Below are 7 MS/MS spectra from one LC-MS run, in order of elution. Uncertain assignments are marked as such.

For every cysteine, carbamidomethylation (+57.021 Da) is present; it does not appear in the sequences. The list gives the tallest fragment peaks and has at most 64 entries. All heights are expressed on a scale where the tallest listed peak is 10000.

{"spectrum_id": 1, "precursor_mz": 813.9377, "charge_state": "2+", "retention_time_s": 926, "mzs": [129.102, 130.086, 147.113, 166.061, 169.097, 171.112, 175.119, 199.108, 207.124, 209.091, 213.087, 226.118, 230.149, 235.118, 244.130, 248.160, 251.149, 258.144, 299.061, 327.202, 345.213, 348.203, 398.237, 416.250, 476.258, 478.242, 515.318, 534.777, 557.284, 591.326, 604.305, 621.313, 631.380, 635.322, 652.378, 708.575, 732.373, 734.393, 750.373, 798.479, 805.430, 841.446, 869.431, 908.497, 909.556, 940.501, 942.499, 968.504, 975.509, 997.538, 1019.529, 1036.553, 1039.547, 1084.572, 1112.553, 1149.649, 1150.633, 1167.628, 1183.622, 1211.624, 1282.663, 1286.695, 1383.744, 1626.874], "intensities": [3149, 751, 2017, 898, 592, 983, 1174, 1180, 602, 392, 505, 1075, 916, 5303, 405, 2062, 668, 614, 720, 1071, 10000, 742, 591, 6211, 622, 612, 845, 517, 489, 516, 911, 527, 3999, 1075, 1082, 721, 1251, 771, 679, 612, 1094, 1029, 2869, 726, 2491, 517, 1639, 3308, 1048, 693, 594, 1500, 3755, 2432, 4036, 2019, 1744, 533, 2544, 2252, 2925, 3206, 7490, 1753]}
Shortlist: {"DKPHLQQQHVAPTK": "99%"}
Modifications: none
Neutral mass: 1625.861 Da
Peak assignments: {"129.102": "y1-18", "130.086": "y1-17", "147.113": "y1", "169.097": "internal AP", "171.112": "internal VA", "199.108": "internal PT", "207.124": "internal PH-28", "226.118": "b2-18", "230.149": "y2-18", "235.118": "internal PH", "244.130": "b2", "248.160": "y2", "251.149": "internal HL", "327.202": "y3-18", "345.213": "y3", "348.203": "internal PHL", "398.237": "y4-18", "416.250": "y4", "476.258": "internal PHLQ", "478.242": "b4", "515.318": "y5", "591.326": "b5", "652.378": "y6", "732.373": "b13-17(2+)", "805.430": "parent-17(2+)", "908.497": "y8", "975.509": "b8", "1019.529": "y9-17", "1036.553": "y9", "1112.553": "b9", "1149.649": "y10", "1211.624": "b10", "1282.663": "b11", "1286.695": "y11", "1383.744": "y12", "1626.874": "parent"}

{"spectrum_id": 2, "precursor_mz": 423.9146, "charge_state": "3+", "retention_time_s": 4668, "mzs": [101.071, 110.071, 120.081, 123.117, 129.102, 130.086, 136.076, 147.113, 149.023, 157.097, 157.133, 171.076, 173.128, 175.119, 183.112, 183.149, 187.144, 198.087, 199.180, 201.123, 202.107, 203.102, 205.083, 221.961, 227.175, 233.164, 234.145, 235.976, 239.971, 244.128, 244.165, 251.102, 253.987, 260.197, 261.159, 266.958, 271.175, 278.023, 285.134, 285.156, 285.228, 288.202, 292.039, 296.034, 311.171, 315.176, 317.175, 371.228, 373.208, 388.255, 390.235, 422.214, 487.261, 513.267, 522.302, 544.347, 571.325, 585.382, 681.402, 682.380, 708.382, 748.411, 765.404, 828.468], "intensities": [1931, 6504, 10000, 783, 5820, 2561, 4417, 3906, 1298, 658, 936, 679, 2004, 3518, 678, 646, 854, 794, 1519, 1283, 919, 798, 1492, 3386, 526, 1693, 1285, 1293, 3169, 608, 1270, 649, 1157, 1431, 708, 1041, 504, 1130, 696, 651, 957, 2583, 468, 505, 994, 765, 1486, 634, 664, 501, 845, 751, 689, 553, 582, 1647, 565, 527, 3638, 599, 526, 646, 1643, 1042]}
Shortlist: {"QSIIFHGVQLK": "99%"}
Modifications: none
Neutral mass: 1268.722 Da
Peak assignments: {"101.071": "a1", "110.071": "immonium H", "120.081": "immonium F", "129.102": "y1-18", "130.086": "y1-17", "147.113": "y1", "198.087": "b2-18", "244.165": "y4(2+)", "260.197": "y2", "285.156": "internal GVQ", "311.171": "b3-18", "371.228": "y3-17", "388.255": "y3", "422.214": "internal HGVQ", "544.347": "y5", "571.325": "b5-18", "681.402": "y6", "708.382": "b6-18", "765.404": "b7-18", "828.468": "y7"}

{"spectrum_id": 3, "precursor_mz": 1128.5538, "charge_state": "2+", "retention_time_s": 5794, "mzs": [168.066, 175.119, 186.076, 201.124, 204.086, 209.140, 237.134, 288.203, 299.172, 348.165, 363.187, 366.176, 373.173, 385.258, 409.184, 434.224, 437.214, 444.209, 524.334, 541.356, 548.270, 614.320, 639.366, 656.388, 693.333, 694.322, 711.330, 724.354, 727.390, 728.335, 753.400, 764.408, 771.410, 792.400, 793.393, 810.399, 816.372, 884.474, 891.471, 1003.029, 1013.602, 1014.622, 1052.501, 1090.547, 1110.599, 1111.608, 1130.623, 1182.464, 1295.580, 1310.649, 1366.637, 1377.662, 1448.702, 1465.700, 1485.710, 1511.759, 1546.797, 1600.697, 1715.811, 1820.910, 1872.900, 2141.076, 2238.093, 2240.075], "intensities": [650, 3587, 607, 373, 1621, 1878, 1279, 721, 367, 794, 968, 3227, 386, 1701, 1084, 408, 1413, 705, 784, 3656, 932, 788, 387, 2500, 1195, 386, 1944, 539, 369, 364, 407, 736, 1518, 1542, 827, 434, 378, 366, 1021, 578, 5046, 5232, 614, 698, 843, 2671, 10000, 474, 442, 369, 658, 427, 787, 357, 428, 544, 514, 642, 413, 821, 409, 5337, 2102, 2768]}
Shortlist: {"DLHASGFSLSGAQVDDDRPIR": "99%"}
Modifications: none
Neutral mass: 2255.093 Da
Peak assignments: {"175.119": "y1", "201.124": "a2", "288.203": "y2", "299.172": "internal AQV", "348.165": "b3-18", "366.176": "b3", "385.258": "y3", "437.214": "b4", "524.334": "y4-17", "541.356": "y4", "656.388": "y5", "728.335": "b7", "753.400": "y6-18", "771.410": "y6", "1310.649": "y12-18", "1485.710": "b15", "1511.759": "y14-17", "2141.076": "y20"}

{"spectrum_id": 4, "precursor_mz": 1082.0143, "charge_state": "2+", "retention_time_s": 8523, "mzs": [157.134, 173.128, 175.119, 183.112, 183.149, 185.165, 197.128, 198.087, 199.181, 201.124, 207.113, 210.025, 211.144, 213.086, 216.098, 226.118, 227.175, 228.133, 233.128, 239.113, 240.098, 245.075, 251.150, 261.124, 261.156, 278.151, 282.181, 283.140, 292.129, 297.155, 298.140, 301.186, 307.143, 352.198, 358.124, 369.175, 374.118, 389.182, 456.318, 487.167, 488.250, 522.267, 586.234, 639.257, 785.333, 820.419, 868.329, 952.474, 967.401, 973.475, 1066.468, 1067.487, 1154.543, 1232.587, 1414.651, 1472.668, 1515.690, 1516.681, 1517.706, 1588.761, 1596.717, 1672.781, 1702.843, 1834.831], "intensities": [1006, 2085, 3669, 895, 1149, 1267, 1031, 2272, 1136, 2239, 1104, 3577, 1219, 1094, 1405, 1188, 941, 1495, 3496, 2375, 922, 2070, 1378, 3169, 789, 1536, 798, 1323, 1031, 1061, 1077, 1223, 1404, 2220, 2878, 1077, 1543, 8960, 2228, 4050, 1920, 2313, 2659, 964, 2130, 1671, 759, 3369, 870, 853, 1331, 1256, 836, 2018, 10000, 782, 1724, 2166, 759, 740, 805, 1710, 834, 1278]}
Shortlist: {"GSAIYGVTPYSDLTTDEFAR": "90%"}
Modifications: none
Neutral mass: 2162.014 Da
Peak assignments: {"175.119": "y1", "198.087": "b3-18", "216.098": "b3", "522.267": "y4", "952.474": "y8", "1067.487": "y9", "1154.543": "y10", "1414.651": "y12", "1515.690": "y13", "1516.681": "y13+i", "1834.831": "y16"}

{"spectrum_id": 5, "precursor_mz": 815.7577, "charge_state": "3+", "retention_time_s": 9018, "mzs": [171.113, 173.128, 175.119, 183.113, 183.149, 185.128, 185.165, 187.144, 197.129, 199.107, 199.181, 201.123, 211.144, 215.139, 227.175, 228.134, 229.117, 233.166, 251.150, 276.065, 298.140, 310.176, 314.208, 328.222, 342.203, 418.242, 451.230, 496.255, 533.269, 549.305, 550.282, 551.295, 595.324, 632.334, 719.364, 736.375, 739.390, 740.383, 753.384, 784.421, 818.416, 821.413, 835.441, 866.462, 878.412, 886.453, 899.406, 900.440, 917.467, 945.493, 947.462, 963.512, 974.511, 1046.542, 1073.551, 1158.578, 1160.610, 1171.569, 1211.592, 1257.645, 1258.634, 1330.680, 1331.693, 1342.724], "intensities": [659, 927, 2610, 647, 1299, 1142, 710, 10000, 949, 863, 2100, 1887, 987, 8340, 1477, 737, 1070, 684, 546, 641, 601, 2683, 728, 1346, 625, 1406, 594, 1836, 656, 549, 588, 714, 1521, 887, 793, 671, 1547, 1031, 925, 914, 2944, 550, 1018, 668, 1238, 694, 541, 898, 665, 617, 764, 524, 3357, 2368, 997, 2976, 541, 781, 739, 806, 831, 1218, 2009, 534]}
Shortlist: {"TLILDCTANLGNLHQSVVWYK": "90%"}
Modifications: only the fixed ones
Neutral mass: 2444.251 Da
Peak assignments: {"187.144": "a2", "197.129": "b2-18", "215.139": "b2", "310.176": "y2", "328.222": "b3", "342.203": "internal ILD", "496.255": "y3", "595.324": "y4", "917.467": "b17-17(2+)", "1046.542": "y8", "1330.680": "y11"}

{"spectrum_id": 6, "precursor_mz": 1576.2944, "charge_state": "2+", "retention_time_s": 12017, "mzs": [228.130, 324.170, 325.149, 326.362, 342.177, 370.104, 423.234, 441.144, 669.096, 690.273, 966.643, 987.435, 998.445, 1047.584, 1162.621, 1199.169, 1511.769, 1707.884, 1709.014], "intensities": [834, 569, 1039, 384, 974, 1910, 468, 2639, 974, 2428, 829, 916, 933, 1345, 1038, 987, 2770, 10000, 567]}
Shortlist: {"QVNVPGAGYEDLSNPVSVYDVNNFLTALR": "60%"}
Neutral mass: 3150.574 Da
Peak assignments: {"228.130": "b2", "324.170": "b3-18", "325.149": "b3-17", "342.177": "b3", "423.234": "b4-18", "998.445": "b10-17", "1047.584": "y9", "1162.621": "y10", "1511.769": "y13", "1707.884": "y15"}

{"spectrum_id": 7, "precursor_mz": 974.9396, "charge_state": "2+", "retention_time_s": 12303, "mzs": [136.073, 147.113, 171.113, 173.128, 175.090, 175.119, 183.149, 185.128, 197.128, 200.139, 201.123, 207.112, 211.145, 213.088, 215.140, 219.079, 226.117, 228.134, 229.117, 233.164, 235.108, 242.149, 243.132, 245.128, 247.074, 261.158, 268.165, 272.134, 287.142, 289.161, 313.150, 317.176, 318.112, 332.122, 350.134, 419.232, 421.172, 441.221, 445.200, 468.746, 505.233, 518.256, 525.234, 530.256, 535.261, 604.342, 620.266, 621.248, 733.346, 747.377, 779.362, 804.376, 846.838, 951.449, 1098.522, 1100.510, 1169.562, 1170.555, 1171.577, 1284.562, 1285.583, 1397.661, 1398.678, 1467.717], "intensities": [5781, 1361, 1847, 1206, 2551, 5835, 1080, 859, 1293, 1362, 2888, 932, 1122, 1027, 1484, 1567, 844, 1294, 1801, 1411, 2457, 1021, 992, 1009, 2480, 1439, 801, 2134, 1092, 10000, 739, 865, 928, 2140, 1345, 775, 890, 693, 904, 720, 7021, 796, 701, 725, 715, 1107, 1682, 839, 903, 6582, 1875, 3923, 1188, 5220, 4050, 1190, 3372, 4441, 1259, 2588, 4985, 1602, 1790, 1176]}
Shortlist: {"AMDSFLDAFFALDTDNR": "99%"}
Modifications: none
Source protein: Putative tegumental protein; Tegumental antigen (A0A3Q0KHY3)
Neutral mass: 1947.865 Da
Peak assignments: {"175.090": "a2", "175.119": "y1", "272.134": "y2-17", "289.161": "y2", "318.112": "b3", "332.122": "internal DSF-18", "350.134": "internal DSF", "505.233": "y4", "620.266": "y5", "733.346": "y6", "804.376": "y7", "951.449": "y8", "1098.522": "y9", "1169.562": "y10", "1170.555": "y10+i", "1284.562": "y11", "1397.661": "y12"}

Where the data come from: The sample is from Schistosoma mansoni. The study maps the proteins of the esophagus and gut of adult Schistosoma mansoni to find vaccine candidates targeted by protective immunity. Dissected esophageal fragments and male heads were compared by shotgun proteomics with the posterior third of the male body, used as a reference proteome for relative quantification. Recorded for this sample: material: male head; time: adult, 45 days after mouse infection; sex: male. The sample was digested using trypsin.